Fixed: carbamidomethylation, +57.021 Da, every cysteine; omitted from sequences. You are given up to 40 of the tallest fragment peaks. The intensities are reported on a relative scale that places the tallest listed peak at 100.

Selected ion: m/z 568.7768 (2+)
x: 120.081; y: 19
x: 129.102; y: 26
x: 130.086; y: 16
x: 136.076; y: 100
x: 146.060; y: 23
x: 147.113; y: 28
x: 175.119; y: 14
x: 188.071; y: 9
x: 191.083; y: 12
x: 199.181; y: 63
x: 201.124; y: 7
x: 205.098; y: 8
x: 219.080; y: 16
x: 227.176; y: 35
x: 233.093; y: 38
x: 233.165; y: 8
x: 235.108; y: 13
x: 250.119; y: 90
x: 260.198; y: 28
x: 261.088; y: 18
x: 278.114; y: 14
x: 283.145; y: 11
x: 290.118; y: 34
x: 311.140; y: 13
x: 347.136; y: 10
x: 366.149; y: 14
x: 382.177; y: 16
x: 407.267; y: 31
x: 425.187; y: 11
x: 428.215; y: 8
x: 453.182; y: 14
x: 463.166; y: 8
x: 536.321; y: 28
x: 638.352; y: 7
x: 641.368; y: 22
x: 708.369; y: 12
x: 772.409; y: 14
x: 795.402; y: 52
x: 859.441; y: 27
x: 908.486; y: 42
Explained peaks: 120.081 (imm. F), 129.102 (y1-H2O), 130.086 (y1-NH3), 136.076 (imm. Y), 147.113 (y1), 219.080 (internal-SM), 235.108 (internal-AY), 250.119 (a2), 260.198 (y2), 261.088 (b2-NH3), 278.114 (b2), 283.145 (internal-YF-CO), 290.118 (internal-SMA), 311.140 (internal-YF), 347.136 (b3-H2O), 366.149 (internal-MAY), 382.177 (internal-AYF), 407.267 (y3), 453.182 (internal-YSMA), 641.368 (y5), 772.409 (y6), 859.441 (y7)
ID: NYSMAYFLK 99%
Modified residues: none
Formula: C54H77N11O14S
Mass error: +1.6 ppm
Bond coverage: 6 of 8
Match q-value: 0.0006
From protein: Glutaminase (glsA, Q8RDV3)
Residues whose order the peaks leave open: N1-Y2, A5-Y6
Further peaks fit a co-eluting peptide: ILISGDTLFR/2 at m/z 567.83, with 175.119 (y1), 227.176 (b2), 536.321 (y4), 708.369 (y6), 795.402 (y7), 908.486 (y8)

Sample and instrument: Organism of origin: Fusobacterium nucleatum subsp. nucleatum ATCC 23726. Sample details: strain: ATCC 23726; material: cells; genome: NZ_CP028109.1. Digestion was done with trypsin. Data were collected with HCD fragmentation on Orbitrap Fusion.